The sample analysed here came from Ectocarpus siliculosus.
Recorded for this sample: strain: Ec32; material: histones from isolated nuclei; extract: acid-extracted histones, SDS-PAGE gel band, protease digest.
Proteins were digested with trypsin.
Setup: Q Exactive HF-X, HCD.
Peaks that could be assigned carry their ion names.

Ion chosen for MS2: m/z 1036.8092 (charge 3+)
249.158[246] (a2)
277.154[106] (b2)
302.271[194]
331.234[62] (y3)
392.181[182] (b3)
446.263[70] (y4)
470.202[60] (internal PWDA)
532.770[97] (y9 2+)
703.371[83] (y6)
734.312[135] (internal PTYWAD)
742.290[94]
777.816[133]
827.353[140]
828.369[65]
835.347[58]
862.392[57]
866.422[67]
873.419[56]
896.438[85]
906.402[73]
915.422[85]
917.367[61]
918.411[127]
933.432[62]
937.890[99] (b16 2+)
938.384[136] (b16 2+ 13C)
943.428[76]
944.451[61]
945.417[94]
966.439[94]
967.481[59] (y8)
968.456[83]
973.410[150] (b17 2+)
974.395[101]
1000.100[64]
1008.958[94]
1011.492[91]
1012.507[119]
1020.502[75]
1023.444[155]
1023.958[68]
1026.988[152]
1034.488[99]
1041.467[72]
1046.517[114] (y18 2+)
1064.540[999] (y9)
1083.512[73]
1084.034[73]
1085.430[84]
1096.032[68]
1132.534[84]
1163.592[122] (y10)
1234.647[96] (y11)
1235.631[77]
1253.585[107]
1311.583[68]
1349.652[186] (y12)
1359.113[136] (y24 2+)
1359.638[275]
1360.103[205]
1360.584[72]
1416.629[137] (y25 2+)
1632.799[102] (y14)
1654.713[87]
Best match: IYDPDSDNPAHHNPWDAVPTYWADLAK [highly likely]
Modifications: none
Precursor mass error: +0.3 ppm
Explained intensity: 45%
Bonds covered: 12 of 26
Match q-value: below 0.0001
Source protein: Spherulation-specific family 4 (Esi_0011_0151, D8LCQ3)
Position in protein: 272-298
Residues whose order the peaks leave open: I1-Y2, P4-P9, A10-N13, P14-W15, T20-Y21, W22-A23, L25-K27